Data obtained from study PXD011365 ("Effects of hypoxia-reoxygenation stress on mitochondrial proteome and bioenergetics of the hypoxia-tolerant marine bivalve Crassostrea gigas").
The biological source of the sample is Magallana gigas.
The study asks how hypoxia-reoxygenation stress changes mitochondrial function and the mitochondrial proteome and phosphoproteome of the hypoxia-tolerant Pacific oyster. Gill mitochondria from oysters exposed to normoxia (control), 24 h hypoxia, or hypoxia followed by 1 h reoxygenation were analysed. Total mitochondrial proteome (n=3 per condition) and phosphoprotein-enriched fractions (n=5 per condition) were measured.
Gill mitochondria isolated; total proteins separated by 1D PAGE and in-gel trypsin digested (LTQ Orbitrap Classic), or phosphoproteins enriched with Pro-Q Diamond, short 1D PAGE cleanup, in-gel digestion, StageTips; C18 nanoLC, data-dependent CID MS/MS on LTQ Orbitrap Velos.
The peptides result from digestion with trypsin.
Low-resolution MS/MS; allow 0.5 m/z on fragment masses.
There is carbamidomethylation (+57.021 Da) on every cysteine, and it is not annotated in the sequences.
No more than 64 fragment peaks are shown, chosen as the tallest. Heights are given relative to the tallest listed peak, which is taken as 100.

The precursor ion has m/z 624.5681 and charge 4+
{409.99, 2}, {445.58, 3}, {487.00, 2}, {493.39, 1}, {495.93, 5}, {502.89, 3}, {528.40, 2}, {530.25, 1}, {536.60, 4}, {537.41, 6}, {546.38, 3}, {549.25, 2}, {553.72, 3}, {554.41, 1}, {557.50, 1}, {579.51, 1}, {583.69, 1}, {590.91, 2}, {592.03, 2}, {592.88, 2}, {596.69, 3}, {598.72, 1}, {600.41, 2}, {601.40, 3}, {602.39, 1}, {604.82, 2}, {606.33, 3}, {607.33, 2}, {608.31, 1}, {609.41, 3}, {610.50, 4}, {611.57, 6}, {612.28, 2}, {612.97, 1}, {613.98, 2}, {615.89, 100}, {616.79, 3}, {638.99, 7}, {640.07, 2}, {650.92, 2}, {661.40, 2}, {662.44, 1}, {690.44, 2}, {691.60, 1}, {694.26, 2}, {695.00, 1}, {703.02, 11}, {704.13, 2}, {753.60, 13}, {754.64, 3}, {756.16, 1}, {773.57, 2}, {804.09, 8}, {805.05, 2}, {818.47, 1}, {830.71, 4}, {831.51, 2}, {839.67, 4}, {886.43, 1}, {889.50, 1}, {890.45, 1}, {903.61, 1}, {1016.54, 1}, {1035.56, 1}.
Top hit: LRQYEQATTQYKPNIDELER (confidence 99%)
Modifications: none
Calculated mass: 2494.2452 Da
Precursor error: -0.8 ppm
Intensity explained: 19%
Backbone bonds with an ion: 5 of 19
Organism: Magallana gigas
Observed mass: 2494.243 Da
Annotated peaks: 753.60 (y(12)²⁺), 703.02 (y(11)²⁺), 804.09 (y(13)²⁺), 638.99 (y(10)²⁺), 495.93 (b(8)²⁺), 610.50 (b(10)²⁺), 839.67 (y(14)²⁺)